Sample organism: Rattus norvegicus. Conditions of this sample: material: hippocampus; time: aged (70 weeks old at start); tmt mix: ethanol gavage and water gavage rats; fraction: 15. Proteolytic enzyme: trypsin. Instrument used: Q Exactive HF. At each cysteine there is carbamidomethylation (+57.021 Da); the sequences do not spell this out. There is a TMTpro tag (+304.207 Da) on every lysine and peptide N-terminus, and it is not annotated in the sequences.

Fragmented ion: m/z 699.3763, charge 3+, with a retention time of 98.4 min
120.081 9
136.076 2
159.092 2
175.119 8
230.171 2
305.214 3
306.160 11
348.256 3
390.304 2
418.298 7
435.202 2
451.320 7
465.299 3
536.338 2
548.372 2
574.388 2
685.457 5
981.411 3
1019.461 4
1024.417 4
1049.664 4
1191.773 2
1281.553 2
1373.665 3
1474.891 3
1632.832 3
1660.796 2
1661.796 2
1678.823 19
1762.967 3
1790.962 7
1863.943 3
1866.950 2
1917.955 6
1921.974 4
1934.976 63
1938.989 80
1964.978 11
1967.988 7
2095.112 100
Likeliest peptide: LPGLIGSIPGPFGEEMR plus a sodium ion in place of a proton (+21.982 Da), site not determined
Estimated probability: 0.40
Close rivals: none
Annotated peaks: 175.119: y1; 306.160: y2; 435.202: y3; 1678.823: y16; 418.298: b1; 685.457: b4; 1790.962: b15; 1024.417: y9-NH3; 1281.553: y12-NH3; 1661.796: y16-NH3; 390.304: a1; 1762.967: a15; 120.081: immonium F; 305.214: intact tag